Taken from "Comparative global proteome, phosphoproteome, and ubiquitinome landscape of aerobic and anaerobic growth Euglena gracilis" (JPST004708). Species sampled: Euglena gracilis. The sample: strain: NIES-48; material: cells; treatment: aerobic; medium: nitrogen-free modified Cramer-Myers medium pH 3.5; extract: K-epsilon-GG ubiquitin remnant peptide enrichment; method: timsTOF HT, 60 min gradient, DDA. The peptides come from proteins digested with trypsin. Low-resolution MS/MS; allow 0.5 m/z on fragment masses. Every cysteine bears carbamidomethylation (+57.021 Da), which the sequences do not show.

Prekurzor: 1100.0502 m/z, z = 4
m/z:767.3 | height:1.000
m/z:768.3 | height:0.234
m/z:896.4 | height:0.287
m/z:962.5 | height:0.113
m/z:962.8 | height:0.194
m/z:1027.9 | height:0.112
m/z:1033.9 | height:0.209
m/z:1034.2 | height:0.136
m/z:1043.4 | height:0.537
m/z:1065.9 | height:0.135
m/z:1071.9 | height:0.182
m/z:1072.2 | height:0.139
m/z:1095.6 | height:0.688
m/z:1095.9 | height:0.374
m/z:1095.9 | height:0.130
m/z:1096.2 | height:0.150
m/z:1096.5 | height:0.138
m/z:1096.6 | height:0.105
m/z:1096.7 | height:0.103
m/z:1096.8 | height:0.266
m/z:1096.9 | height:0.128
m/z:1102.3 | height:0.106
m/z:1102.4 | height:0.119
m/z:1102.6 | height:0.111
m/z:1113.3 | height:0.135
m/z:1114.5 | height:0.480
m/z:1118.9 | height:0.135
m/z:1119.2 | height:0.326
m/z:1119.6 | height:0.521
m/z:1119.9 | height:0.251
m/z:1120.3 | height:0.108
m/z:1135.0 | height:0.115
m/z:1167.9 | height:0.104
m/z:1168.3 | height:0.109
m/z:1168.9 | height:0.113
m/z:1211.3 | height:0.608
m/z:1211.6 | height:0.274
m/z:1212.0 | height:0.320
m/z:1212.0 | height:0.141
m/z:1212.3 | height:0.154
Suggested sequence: IHFVLSSYAPIISAEKAYHEQLSVAEITNAAFEPASM(ox)M(ox)AK
Confidence in the match: weak
Measured neutral mass: 4396.172 Da
Explained peaks:
m/z:767.3 | height:1.000 | label:y7
m/z:768.3 | height:0.234 | label:y7 isotope
m/z:896.4 | height:0.287 | label:y8
m/z:962.5 | height:0.113 | label:?
m/z:962.8 | height:0.194 | label:?
m/z:1027.9 | height:0.112 | label:?
m/z:1033.9 | height:0.209 | label:?
m/z:1034.2 | height:0.136 | label:?
m/z:1043.4 | height:0.537 | label:y9
m/z:1065.9 | height:0.135 | label:?
m/z:1071.9 | height:0.182 | label:?
m/z:1072.2 | height:0.139 | label:?
m/z:1095.6 | height:0.688 | label:?
m/z:1095.9 | height:0.374 | label:prec-18^4
m/z:1095.9 | height:0.130 | label:?
m/z:1096.2 | height:0.150 | label:?
m/z:1096.5 | height:0.138 | label:?
m/z:1096.6 | height:0.105 | label:?
m/z:1096.7 | height:0.103 | label:?
m/z:1096.8 | height:0.266 | label:?
m/z:1096.9 | height:0.128 | label:?
m/z:1102.3 | height:0.106 | label:?
m/z:1102.4 | height:0.119 | label:?
m/z:1102.6 | height:0.111 | label:?
m/z:1113.3 | height:0.135 | label:?
m/z:1114.5 | height:0.480 | label:y10
m/z:1118.9 | height:0.135 | label:?
m/z:1119.2 | height:0.326 | label:b31^3
m/z:1119.6 | height:0.521 | label:?
m/z:1119.9 | height:0.251 | label:?
m/z:1120.3 | height:0.108 | label:?
m/z:1135.0 | height:0.115 | label:?
m/z:1167.9 | height:0.104 | label:?
m/z:1168.3 | height:0.109 | label:?
m/z:1168.9 | height:0.113 | label:?
m/z:1211.3 | height:0.608 | label:b33^3
m/z:1211.6 | height:0.274 | label:?
m/z:1212.0 | height:0.320 | label:?
m/z:1212.0 | height:0.141 | label:?
m/z:1212.3 | height:0.154 | label:?